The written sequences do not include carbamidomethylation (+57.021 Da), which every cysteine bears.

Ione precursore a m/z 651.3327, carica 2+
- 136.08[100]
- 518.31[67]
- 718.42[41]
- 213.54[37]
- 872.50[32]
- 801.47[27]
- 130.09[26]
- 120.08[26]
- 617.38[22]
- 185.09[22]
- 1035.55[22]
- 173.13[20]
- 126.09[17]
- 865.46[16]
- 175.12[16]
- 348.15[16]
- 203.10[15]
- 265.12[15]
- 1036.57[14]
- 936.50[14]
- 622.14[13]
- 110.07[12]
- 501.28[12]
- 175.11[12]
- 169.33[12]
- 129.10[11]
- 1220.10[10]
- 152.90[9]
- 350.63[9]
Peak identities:
  120.08 Imm-F
  136.08 Imm-Y
  175.11 a2
  175.12 y1
  185.09 b2-18
  203.10 b2
  265.12 TY internal
  348.15 b3-18
  501.28 y4-17
  518.31 y4
  617.38 y5
  718.42 y6
  801.47 y7-64
  865.46 y7
  872.50 y8-64
  936.50 y8
Peptide candidates:
1. TTYAM(+15.99)TVPFVR [confident]
Modifications: oxidation on M5
Monoisotopic mass: 1300.6486 Da
Explained intensity: 68%
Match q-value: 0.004
Organism: Mus musculus
Precursor neutral mass: 1300.651 Da
Specificity: one end was not made by the enzyme

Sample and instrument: The sample was taken from Mus musculus. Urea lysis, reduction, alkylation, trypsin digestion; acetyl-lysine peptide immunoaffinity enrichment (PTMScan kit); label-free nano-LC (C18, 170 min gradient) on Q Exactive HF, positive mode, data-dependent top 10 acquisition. Sample details: strain: 3T3-L1; material: differentiating adipocyte cells; extract: acetyl-lysine peptide immunoaffinity enrichment. Digested with trypsin. Instrument: Q Exactive HF.